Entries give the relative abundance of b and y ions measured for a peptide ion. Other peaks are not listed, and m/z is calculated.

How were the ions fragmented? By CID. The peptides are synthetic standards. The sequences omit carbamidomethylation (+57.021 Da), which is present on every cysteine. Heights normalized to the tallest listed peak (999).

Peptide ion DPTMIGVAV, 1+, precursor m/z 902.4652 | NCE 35
445.175 20 b4
458.297 30 y5
558.259 150 b5
589.338 20 y6
615.281 110 b6
714.349 999 b7
785.386 749 b8
787.438 20 y8

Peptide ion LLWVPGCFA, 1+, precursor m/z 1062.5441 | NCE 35
397.154 20 y3
512.323 10 b4
551.228 999 y5
650.297 150 y6
826.428 100 b7
836.376 40 y7
973.496 140 b8

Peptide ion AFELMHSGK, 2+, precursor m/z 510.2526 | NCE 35
204.134 40 y2
219.113 370 b2
291.166 220 y3
348.155 240 b3
401.200 280 y7^2
408.689 20 b7^2
428.225 300 y4
461.239 150 b4
474.734 420 y8^2
559.266 559 y5
592.280 60 b5
672.350 729 y6
729.339 220 b6
801.392 999 y7
816.371 90 b7
873.392 60 b8
948.461 20 y8

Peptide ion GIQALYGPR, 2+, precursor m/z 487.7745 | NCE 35
171.113 90 b2
175.119 140 y1
246.632 190 y4^2
272.172 220 y2
299.171 240 b3
303.174 40 y5^2
329.193 999 y3
338.692 20 y6^2
370.208 240 b4
402.722 879 y7^2
459.264 490 y8^2
483.293 30 b5
492.257 100 y4
605.341 430 y5
646.356 889 b6
676.378 490 y6
703.377 210 b7
800.430 100 b8
804.436 230 y7

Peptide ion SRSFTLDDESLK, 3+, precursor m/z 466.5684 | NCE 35
147.113 20 y1
166.090 20 b3^2
244.140 30 b2
290.148 120 b5^2
296.153 20 y5^2
347.229 529 y3
353.666 250 y6^2
404.203 240 b7^2
410.208 340 y7^2
460.732 190 y8^2
476.271 70 y4
478.241 70 b4
526.238 20 b9^2
569.754 20 b10^2
579.289 320 b5
591.298 250 y5
626.296 40 b11^2
692.373 130 b6
706.325 999 y6
819.409 120 y7

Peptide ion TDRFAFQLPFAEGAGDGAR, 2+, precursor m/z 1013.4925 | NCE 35
303.178 130 y3
373.183 20 b3
475.226 10 y5
591.289 10 b5
603.284 150 y7
732.327 20 y8
738.357 20 b6
803.364 20 y9
866.416 40 b7
905.455 999 y17^2
950.433 30 y10
962.969 30 y18^2
979.500 110 b8
1047.485 200 y11
1160.569 70 y12
1223.621 20 b10
1288.628 30 y13
1294.658 30 b11
1423.700 130 b12
1435.696 40 y14
1506.734 30 y15
1551.759 10 b14
1653.802 40 y16
1723.807 280 b16
1851.866 20 b18

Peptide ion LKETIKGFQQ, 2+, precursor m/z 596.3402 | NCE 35
242.186 200 b2
371.229 200 b3
479.225 599 y4
523.306 500 b9^2
539.798 400 y9^2
585.361 200 b5
607.320 300 y5
713.456 200 b6
720.404 200 y6
821.452 500 y7
917.545 400 b8
950.494 999 y8
1045.604 699 b9

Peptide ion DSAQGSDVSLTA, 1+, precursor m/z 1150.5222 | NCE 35
402.162 30 b4
459.183 30 b5
490.287 10 y5
546.215 50 b6
605.314 10 y6
661.242 70 b7
749.368 50 y8
760.311 480 b8
847.343 150 b9
877.426 90 y9
948.463 80 y10
960.427 689 b10
1035.495 30 y11
1061.475 999 b11

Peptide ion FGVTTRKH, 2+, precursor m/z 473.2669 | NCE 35
156.077 430 y1
205.097 70 b2
284.172 20 y2
304.166 40 b3
321.688 70 y5^2
331.685 20 b6^2
371.222 160 y6^2
395.732 60 b7^2
399.733 140 y7^2
405.213 629 b4
440.273 90 y3
506.261 20 b5
541.320 100 y4
642.368 220 y5
662.362 40 b6
741.437 20 y6
790.457 999 b7

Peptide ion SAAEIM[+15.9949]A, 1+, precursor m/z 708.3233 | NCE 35
230.114 40 b3
237.090 120 y2
350.174 400 y3
359.156 260 b4
472.240 889 b5
479.217 80 y4
550.254 330 y5
619.276 999 b6
621.291 10 y6